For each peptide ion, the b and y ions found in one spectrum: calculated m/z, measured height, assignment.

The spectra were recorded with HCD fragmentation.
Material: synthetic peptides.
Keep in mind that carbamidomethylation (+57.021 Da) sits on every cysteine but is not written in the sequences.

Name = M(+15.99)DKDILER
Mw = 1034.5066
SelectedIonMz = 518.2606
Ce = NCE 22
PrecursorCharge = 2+
      m/z    Height       ion
=============================
  175.119        91        y1
  263.070        33        b2
  304.162         9        y2
  387.229        60     y6 2+
  391.165         9        b3
  417.246        35        y3
  444.743        10     y7 2+
  506.192        36        b4
  530.330        52        y4
  619.276        11        b5
  645.357       100        y5
  732.360         8        b6
  773.452        41        y6
  861.402        72        b7
  888.479        10        y7

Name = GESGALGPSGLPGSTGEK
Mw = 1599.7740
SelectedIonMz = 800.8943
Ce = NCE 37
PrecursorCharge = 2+
      m/z    Height       ion
=============================
  147.113         4        y1
  187.071         9        b2
  274.103         5        b3
  276.155         1        y2
  331.125         3        b4
  333.177         7        y3
  402.162         6        b5
  434.225         8        y4
  515.246         3        b6
  521.257         6        y5
  578.278         5        y6
  675.331       100        y7
  788.415         5        y8
  845.436         7        y9
  932.468         8       y10
 1029.521        17       y11
 1086.543        22       y12
 1199.627         4       y13

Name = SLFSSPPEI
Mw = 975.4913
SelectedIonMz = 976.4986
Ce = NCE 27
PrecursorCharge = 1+
      m/z    Height       ion
=============================
  201.123         1        b2
  348.192         2        b3
  358.197         6        y3
  455.250       100        y4
  542.282         6        y5
  776.383         1        y7

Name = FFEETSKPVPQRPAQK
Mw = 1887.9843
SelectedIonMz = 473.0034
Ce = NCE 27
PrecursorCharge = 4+
      m/z    Height       ion
=============================
  147.113         5        y1
  295.144        11        b2
  340.870         3     y9 3+
  412.741        20     y7 2+
  424.187         1        b3
  443.261         2        y4
  446.261         6    y12 3+
  462.275         1     y8 2+
  489.276        11    y13 3+
  510.801        21     y9 2+
  532.290        79    y14 3+
  574.849         4    y10 2+
  581.313       100    y15 3+
  618.365         5    y11 2+
  668.888        12    y12 2+
  733.410        16    y13 2+
  797.931         4    y14 2+
  824.474         8        y7
 1020.595         2        y9

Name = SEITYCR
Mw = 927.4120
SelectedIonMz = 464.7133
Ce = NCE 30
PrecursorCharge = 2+
      m/z    Height       ion
=============================
  175.119         6        y1
  217.082        76        b2
  300.134         2     y4 2+
  330.166         5        b3
  335.150         8        y2
  356.676         4     y5 2+
  431.214         2        b4
  498.213        33        y3
  599.261       100        y4
  712.345        79        y5
  841.387         2        y6

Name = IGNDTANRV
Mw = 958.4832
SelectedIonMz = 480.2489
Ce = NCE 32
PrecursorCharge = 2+
      m/z    Height       ion
=============================
  171.113        13        b2
  274.187         2        y2
  285.156         3        b3
  388.230        10        y3
  400.183         4        b4
  459.267        22        y4
  560.315        34        y5
  675.342        22        y6
  789.385        28        y7
  846.406       100        y8

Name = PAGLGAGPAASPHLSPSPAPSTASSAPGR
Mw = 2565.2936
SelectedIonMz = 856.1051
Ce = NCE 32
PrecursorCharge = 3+
      m/z    Height       ion
=============================
  169.097        39        b2
  175.119         9        y1
  226.119        82        b3
  329.193        17        y3
  339.203        28        b4
  396.224        11        b5
  400.230         3        y4
  465.736        19    y10 2+
  467.261        18        b6
  487.262         6        y5
  524.283         7        b7
  542.780        46    b13 2+
  549.781        11    y12 2+
  574.294        13        y6
  593.297         7    y13 2+
  599.322        16    b14 2+
  641.823        12    y14 2+
  642.838        24    b15 2+
  645.331        11        y7
  685.339         6    y15 2+
  692.373         5        b9
  734.881         7    b17 2+
  746.379        15        y8
  763.410         7       b10
  810.410         8    y17 2+
  818.926         6    b19 2+
  833.411        14        y9
  850.442        23       b11
  858.937        30    y18 2+
  902.453        13    y19 2+
  930.464        64       y10
  937.971         5    y20 2+
  947.495        11       b12
  973.490         5    y21 2+
 1001.501         9       y11
 1022.016        31    y22 2+
 1050.527        42    y23 2+
 1084.553         5       b13
 1086.046        17    y24 2+
 1098.554        48       y12
 1114.556        49    y25 2+
 1171.098         9    y26 2+
 1185.586        11       y13
 1197.637         8       b14
 1199.609        18    y27 2+
 1235.128         7    y28 2+
 1282.639       100       y14
 1369.671        64       y15
 1468.754         3       b17
 1482.755        16       y16
 1716.866         5       y18